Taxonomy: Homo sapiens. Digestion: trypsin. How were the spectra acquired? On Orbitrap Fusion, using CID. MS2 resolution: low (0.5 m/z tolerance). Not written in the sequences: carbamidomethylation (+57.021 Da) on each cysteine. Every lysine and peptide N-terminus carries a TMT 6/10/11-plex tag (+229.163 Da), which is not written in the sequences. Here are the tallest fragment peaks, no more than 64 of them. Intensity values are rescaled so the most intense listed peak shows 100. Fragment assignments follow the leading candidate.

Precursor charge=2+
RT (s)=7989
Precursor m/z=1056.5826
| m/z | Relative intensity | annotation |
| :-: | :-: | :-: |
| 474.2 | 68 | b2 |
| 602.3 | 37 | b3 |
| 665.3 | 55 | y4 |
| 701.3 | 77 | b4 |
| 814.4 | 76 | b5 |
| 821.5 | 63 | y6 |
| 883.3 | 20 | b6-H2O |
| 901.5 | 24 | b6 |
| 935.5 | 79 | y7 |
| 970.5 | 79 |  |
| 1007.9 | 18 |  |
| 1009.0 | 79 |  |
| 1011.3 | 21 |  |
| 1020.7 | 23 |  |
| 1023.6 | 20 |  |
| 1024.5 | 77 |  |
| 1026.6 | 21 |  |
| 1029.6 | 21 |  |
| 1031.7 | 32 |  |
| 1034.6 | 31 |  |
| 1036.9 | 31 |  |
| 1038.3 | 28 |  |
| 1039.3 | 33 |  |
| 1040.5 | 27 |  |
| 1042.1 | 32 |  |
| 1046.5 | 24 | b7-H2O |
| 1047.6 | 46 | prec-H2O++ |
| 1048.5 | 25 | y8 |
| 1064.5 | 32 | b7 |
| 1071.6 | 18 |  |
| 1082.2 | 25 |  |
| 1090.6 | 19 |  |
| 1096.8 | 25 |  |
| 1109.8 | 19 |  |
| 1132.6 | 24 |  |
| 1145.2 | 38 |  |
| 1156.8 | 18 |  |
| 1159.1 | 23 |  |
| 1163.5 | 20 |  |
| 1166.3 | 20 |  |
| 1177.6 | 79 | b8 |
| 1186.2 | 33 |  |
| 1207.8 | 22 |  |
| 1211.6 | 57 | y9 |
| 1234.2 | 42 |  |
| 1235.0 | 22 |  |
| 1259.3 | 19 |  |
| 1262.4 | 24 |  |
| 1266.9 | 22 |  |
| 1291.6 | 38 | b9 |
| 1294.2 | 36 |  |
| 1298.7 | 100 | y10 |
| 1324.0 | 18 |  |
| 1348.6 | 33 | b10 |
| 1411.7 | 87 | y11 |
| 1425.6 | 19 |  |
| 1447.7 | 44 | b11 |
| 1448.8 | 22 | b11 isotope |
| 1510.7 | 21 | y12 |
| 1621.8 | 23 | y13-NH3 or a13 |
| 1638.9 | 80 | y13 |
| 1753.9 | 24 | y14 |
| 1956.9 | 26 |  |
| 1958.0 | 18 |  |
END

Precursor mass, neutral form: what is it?
Evaluating 2 × (m/z − 1.00728) gives 2111.151 Da.

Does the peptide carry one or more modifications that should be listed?
No.

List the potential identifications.
#1 EDQVLSYINGVTTSK	very strong, 99%

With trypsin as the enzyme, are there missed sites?
No missed sites.

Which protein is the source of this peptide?
Endothelial cell-selective adhesion molecule (ESAM, Q96AP7), residues 81 to 95.

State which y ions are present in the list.
y4, y6, y7, y8, y9, y10, y11, y12, y13 and y14.

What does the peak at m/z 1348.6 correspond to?
The ion b10 accounts for m/z 1348.6: the first 10 residues (EDQVLSYING), charge 1+.